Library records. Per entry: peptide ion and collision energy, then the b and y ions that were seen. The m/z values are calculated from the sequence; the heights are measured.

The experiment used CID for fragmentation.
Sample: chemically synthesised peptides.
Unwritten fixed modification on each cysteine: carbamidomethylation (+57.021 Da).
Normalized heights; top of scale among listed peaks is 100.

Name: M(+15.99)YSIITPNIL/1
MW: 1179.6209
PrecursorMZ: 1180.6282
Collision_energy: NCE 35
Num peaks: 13
398.14 3 b(3)
456.28 28 y(4)
511.22 2 b(4)
557.33 32 y(5)
624.31 5 b(5)
670.41 12 y(6)
725.35 36 b(6)
783.50 4 y(7)
822.41 1 b(7)
870.53 8 y(8)
936.45 10 b(8)
1033.59 4 y(9)
1049.53 100 b(9)

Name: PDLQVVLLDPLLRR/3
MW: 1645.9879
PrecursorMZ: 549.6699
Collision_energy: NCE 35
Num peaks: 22
175.12 3 y(1)
213.09 11 b(2)
279.20 3 y(4)^2
326.17 8 b(3)
327.72 100 y(5)^2
385.24 5 y(6)^2
441.78 8 y(7)^2
444.30 9 y(3)
454.23 39 b(4)
498.32 19 y(8)^2
553.30 2 b(5)
597.39 33 y(10)^2
652.37 16 b(6)
654.44 20 y(5)
661.42 53 y(11)^2
717.96 94 y(12)^2
736.95 2 b(13)^2
765.45 5 b(7)
775.47 72 y(13)^2
878.53 3 b(8)
993.56 9 b(9)
995.64 2 y(8)

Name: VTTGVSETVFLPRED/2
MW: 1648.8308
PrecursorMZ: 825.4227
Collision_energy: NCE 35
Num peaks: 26
359.19 3 b(4)
419.19 2 y(3)
458.26 3 b(5)
516.24 100 y(4)
545.29 3 b(6)
596.80 3 y(10)^2
629.33 29 y(5)
646.33 2 y(11)^2
674.34 9 b(7)
674.84 4 y(12)^2
694.38 9 b(13)^2
725.36 8 y(13)^2
758.90 19 b(14)^2
775.38 10 b(8)
776.39 42 y(6)
874.45 9 b(9)
875.46 12 y(7)
976.51 7 y(8)
1021.52 12 b(10)
1105.55 5 y(9)
1134.60 31 b(11)
1192.58 13 y(10)
1231.66 2 b(12)
1291.65 2 y(11)
1348.67 1 y(12)
1387.76 2 b(13)

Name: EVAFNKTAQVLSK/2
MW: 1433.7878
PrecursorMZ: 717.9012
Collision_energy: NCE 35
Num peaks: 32
229.12 4 b(2)
234.14 18 y(2)
300.16 7 b(3)
323.20 1 y(6)^2
347.23 20 y(3)
373.72 3 y(7)^2
437.77 1 y(8)^2
446.30 13 y(4)
447.22 5 b(4)
495.26 8 b(9)^2
544.79 6 b(10)^2
561.27 5 b(5)
568.33 33 y(10)^2
574.36 15 y(5)
601.33 4 b(11)^2
603.85 100 y(11)^2
644.85 4 b(12)^2
645.39 26 y(6)
653.38 58 y(12)^2
689.36 10 b(6)
746.44 69 y(7)
790.41 6 b(7)
861.45 11 b(8)
874.54 38 y(8)
988.58 54 y(9)
989.51 30 b(9)
1088.57 17 b(10)
1135.65 21 y(10)
1201.66 22 b(11)
1206.68 20 y(11)
1288.69 12 b(12)
1305.75 1 y(12)